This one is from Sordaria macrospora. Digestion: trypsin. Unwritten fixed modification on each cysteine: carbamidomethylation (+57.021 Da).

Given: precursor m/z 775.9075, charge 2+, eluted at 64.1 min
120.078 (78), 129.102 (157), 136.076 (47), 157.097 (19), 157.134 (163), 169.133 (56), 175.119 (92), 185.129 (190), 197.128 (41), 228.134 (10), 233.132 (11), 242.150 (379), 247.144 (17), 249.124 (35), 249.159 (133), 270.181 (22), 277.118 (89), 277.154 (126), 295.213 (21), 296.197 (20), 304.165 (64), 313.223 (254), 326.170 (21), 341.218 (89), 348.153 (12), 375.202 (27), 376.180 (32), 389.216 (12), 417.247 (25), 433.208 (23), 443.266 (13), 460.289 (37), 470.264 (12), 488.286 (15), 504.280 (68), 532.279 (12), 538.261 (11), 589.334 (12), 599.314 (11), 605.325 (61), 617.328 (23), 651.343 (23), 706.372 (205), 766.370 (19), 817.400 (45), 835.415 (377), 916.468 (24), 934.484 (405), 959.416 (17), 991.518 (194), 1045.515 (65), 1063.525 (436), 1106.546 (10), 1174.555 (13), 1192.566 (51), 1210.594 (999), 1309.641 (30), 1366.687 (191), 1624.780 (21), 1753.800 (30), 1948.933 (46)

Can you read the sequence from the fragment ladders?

The precursor ion at m/z 775.9075 carries charge 2+, so its neutral mass is 1549.800 Da.

With water plus a proton (19.018) as the starting point, the y ladder from the C-terminus reads:
y1 175.119: +156.101 = R
y2 304.165: +129.046 = E
y3 417.247: +113.082 = L/I
y4 504.280: +87.033 = S
y5 605.325: +101.045 = T
y6 706.372: +101.047 = T
y7 835.415: +129.043 = E
y8 934.484: +99.069 = V
y9 1063.525: +129.041 = E
y10 1210.594: +147.069 = F
y? 1366.687: +156.093 = perhaps R, or G + V (order unknown)
Between the last y ion and the whole peptide (MH+): 184.12 = perhaps A + L/I (order unknown)

Here is the b series, read from the N-terminus and starting from a proton (1.007):
b2 185.129: +184.122 = perhaps A + L/I (order unknown)
b3 242.150: +57.021 = G
b4 341.218: +99.068 = V
b5 488.286: +147.068 = F
b6 617.328: +129.042 = E

Sequence with mass gaps: <184.122>GVFEVETTSLER. Each L may be isoleucine.

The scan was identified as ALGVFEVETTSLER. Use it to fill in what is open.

Gap 184.122 -> AL (184.121)
Peptide mass: 1549.799 Da (calculated).

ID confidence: 0.99
Labelled peaks: 120.078 imm(F), 129.102 internal GV-28, 157.097 internal GV, 157.134 a2, 175.119 y1, 185.129 b2, 242.150 b3, 247.144 internal VF, 249.124 internal FE-28, 270.181 internal LGV, 277.118 internal FE, 304.165 y2, 313.223 a4, 341.218 b4, 417.247 y3, 433.208 internal GVFE, 460.289 a5, 488.286 b5, 504.280 y4, 589.334 a6, 599.314 b6-18, 605.325 y5, 617.328 b6, 706.372 y6, 817.400 y7-18, 835.415 y7, 916.468 y8-18, 934.484 y8, 1045.515 y9-18, 1063.525 y9, 1210.594 y10, 1366.687 y12
Likely also present: LYVPVESGSSLSDPKDLTFDR, 3+, precursor 775.73. Ions: 277.154 b2, 538.261 y4, 651.343 y5, 766.370 y6, 991.518 y8, 1106.546 y9, 1624.780 y15